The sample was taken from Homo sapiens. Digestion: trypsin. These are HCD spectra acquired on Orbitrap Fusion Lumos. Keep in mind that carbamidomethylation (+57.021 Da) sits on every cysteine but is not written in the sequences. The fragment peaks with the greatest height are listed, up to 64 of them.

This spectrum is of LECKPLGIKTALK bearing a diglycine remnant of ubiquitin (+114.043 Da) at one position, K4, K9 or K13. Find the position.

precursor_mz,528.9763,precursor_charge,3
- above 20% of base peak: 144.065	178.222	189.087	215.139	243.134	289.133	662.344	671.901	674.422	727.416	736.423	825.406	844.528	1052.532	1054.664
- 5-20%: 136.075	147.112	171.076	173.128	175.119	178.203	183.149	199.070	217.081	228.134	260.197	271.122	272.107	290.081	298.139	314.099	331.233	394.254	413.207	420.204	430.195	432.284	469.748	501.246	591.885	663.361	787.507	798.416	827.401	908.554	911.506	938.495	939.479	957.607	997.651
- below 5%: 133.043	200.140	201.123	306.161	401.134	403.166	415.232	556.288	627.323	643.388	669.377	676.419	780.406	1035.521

The evidence from y(1) at 147.112, y(4) at 432.284 and b(11)++ at 663.361 fits K9 and not K13. A modification at K9 accounts for y(5) at 674.422, y(7) at 844.528 and y(9) at 1054.664, whereas one at K4 does not. Answer: K9 (LECKPLGIK[+114.0429]TALK).

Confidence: 0.99
Assignments: 147.112: y(1) | 260.197: y(2) | 331.233: y(3) | 432.284: y(4) | 674.422: y(5) | 787.507: y(6) | 394.254: y(6)++ | 844.528: y(7) | 957.607: y(8) | 1054.664: y(9) | 591.885: y(10)++ | 671.901: y(11)++ | 736.423: y(12)++ | 243.134: b(2) | 403.166: b(3) | 798.416: b(7) | 911.506: b(8) | 663.361: b(11)++ | 727.416: y(12)-H2O++ | 780.406: b(7)-H2O | 215.139: a(2) | 289.133: internal-CK | 290.081: internal-EC | 415.232: internal-K[+114.0429]TA | 133.043: immonium C(cam)